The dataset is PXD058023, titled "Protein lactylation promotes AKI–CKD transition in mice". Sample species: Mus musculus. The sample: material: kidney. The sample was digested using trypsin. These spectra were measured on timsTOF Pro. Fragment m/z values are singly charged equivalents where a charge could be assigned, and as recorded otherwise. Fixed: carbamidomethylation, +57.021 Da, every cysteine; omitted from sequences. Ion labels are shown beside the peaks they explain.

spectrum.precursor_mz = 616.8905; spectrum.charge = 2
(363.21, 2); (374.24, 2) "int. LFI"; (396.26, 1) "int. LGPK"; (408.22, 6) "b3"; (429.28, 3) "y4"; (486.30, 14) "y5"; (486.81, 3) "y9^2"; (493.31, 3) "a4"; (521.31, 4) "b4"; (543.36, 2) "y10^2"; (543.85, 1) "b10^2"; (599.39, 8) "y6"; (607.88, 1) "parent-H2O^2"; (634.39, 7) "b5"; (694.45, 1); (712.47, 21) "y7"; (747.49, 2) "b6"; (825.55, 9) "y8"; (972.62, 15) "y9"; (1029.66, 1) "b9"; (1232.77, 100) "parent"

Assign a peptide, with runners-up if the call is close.
1. FLFILLGPKGK (high)